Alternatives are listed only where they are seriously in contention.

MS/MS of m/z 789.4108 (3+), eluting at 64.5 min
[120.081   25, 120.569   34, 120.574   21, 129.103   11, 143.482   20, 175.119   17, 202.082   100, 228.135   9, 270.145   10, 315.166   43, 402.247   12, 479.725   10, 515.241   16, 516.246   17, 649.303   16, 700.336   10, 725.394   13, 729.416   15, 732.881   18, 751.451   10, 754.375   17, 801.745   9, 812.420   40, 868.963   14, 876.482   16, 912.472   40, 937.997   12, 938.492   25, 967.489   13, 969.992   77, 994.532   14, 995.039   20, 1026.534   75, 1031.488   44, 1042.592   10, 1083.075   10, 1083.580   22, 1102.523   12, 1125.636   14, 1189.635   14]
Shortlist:
#1 SNILDSIC[+71.0371]FIM[+15.9949]GINKLDNIR, medium
Peak assignments: 202.082 b2; 969.992 y16^2+; 1026.534 y17^2+; 315.166 b3; 912.472 y15^2+; 812.420 y13^2+; 938.492 y16-64^2+ 13C; 120.081 immonium F; 1083.580 y18^2+ 13C; 995.039 y17-64^2+ 13C; 175.119 y1; 868.963 y14^2+; 1125.636 y10-64; 994.532 y17-64^2+; 1189.635 y10; 725.394 y12^2+; 402.247 y3; 937.997 y16-64^2+; 1083.075 y18^2+; 1042.592 y9; 228.135 NI internal

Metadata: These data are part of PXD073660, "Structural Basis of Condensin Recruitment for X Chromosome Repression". Organism: Caenorhabditis elegans. The sample: treatment: BS3 cross-linking; dose: 0.5 mM BS3; extract: in-gel trypsin digest of cross-linked bands. Digestion enzyme: trypsin. Data acquired on Orbitrap Ascend.